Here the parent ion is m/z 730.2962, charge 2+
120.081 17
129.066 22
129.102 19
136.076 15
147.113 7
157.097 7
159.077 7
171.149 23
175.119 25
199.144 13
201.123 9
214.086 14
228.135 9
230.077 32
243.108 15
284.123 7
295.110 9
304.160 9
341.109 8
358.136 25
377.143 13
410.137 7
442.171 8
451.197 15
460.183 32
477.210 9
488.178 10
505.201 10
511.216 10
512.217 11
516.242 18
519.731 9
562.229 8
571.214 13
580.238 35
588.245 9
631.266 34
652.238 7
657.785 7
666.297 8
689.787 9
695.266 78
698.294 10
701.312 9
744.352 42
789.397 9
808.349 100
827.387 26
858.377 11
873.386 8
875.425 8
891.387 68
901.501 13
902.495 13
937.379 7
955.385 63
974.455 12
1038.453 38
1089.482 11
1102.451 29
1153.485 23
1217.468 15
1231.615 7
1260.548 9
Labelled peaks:
imm F: 120.081
b(2): 129.066
y(1): 175.119
int. ND: 230.077
b(3): 243.108
int. FM(+15.99): 295.110
y(2): 304.160
b(4)-NH3: 341.109
b(4): 358.136
int. NDF: 377.143
int. DFM(+15.99): 410.137
y(3): 451.197
a(5): 477.210
b(5)-NH3: 488.178
b(5): 505.201
y(4)-CH4SO: 516.242
y(4)-H2O: 562.229
y(4): 580.238
y(5)-CH4SO: 631.266
b(6): 652.238
y(5): 695.266
precursor-CH4SO^2: 698.294
y(6)-CH4SO: 744.352
y(6): 808.349
y(7)-CH4SO: 891.387
y(7)-H2O: 937.379
y(7): 955.385
y(8)-CH4SO: 1038.453
y(8): 1102.451
y(9)-CH4SO: 1153.485
y(9): 1217.468
Ranking:
1. GANDFM(+15.99)LDEM(+15.99)ER - high
PTMs: oxidation on M6 and oxidation on M10; Formula: C58H90N16O24S2; Share of listed intensity explained: 68%; From protein: T-complex protein 1 subunit alpha (TCP1, A0A2B4SGK7); Position in protein: 330-341; Taxon: Stylophora pistillata; Observed mass: 1458.578 Da; Order not shown by the fragments: G1-A2

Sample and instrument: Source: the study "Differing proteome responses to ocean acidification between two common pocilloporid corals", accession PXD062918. Species of origin: Stylophora pistillata. Enzyme: trypsin. The data were collected using HCD fragmentation.